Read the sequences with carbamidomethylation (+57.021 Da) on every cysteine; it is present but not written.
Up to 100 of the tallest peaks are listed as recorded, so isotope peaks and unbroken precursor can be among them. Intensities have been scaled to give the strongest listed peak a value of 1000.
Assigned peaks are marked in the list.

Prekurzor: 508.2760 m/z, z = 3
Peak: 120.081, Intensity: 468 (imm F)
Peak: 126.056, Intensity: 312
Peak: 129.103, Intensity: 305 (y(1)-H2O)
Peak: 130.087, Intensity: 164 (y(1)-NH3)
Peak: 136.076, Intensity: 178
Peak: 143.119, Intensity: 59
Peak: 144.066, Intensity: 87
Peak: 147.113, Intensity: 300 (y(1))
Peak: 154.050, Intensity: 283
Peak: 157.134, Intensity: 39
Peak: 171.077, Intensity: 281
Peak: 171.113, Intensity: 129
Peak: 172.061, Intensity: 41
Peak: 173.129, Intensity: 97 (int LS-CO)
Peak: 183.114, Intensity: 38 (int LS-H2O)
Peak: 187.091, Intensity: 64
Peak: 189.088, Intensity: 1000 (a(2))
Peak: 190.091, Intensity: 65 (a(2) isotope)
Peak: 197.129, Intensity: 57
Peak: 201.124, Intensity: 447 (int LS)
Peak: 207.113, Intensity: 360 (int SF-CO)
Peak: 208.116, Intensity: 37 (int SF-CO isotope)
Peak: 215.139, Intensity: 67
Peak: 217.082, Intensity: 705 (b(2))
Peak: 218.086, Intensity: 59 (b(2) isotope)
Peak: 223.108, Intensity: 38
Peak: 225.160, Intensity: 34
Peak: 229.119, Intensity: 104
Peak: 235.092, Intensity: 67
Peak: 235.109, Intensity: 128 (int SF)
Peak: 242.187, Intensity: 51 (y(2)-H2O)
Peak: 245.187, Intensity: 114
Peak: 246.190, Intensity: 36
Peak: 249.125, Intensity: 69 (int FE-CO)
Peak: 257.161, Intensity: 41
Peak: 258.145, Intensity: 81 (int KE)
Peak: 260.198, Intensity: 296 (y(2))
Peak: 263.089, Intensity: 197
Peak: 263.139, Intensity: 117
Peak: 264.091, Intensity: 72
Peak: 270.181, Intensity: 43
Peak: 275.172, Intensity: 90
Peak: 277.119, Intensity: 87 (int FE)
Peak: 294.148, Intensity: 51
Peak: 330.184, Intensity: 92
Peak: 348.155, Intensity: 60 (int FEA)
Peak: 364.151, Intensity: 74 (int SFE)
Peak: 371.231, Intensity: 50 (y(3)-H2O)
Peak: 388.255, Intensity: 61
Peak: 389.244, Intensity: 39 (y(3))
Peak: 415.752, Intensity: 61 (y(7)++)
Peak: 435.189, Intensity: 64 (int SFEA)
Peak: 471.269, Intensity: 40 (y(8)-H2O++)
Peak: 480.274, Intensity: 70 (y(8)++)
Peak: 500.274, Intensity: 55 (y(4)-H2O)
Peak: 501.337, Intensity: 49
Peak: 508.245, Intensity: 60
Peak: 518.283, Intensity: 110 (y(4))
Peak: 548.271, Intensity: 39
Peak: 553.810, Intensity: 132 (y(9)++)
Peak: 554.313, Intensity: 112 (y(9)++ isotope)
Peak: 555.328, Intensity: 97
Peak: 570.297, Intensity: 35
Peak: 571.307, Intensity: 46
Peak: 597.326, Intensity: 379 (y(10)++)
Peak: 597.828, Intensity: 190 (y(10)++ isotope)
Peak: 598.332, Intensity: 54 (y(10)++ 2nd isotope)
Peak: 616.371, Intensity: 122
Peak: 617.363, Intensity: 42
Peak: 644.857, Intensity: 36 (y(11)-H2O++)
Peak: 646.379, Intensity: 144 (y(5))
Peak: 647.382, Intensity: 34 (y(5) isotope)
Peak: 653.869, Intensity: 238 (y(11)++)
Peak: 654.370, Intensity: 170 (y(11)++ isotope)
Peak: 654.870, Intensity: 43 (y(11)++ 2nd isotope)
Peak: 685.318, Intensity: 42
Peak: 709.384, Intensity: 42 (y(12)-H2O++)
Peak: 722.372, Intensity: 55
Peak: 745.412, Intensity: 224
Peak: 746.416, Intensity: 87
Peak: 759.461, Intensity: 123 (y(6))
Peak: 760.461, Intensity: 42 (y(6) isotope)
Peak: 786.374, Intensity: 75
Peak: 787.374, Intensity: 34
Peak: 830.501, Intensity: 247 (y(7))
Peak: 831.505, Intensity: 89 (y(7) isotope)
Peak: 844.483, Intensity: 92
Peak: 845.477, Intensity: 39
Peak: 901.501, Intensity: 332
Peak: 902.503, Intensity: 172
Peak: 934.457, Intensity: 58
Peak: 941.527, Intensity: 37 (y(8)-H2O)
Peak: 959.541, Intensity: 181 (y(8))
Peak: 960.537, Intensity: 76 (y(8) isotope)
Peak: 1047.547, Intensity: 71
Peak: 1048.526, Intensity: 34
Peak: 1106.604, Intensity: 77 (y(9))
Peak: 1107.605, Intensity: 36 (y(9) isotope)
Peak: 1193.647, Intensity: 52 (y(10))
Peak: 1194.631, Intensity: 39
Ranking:
* SELSFEALKEELK - 99%
Precursor error: +8.9 ppm
Bond coverage: 11 of 12
Source protein: ADF-H domain-containing protein (NEMVEDRAFT_v1g236923, A7S4X7)
Location: 125-137
Order not shown by the fragments: S1-E2

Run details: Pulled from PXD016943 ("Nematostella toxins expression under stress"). Sample species: Nematostella vectensis. Proteolysis: trypsin. Mass spectrometer Q Exactive, fragmentation HCD.